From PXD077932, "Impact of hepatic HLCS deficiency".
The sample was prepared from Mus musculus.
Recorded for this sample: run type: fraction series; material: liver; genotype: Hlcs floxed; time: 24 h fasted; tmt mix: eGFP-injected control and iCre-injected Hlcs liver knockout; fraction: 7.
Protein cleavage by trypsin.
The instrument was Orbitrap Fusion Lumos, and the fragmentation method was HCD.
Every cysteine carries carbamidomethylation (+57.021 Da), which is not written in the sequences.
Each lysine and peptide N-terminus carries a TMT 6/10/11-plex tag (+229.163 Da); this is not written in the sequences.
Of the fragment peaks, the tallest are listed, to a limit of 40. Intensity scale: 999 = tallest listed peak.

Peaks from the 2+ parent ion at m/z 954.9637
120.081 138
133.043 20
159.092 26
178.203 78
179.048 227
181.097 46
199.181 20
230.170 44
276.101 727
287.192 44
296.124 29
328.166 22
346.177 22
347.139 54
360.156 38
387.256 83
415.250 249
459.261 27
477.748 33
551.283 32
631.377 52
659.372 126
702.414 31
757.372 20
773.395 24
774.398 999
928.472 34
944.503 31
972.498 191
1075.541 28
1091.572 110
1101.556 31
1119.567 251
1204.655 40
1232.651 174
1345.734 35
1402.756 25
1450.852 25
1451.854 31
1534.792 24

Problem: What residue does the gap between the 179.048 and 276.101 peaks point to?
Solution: The step is 97.053; proline (P) has residue mass 97.053 and matches it.

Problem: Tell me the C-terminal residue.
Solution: Cysteine, i.e. C.

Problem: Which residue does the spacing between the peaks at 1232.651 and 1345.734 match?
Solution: The observed gap, 113.083, agrees with the residue mass of leucine or isoleucine (L/I), 113.084.

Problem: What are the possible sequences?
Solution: GQPFDPTFLIGCAPC - 0.99

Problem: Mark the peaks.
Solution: 179.048 y1, 276.101 y2, 347.139 y3, 287.192 b1, 415.250 b2, 659.372 b4, 774.398 b5, 972.498 b7, 1119.567 b8, 1232.651 b9, 1345.734 b10, 1402.756 b11, 757.372 b5-NH3, 1101.556 b8-H2O, 387.256 a2, 631.377 a4, 944.503 a7, 1091.572 a8, 1204.655 a9, 328.166 internal PTF-H2O, 346.177 internal PTF, 360.156 internal PFD, 459.261 internal PTFL, 120.081 immonium F, 133.043 immonium C(cam), 230.170 tag ion

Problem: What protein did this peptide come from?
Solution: Cytochrome P450 2E1 (Cyp2e1, Q05421), residues 163 to 177.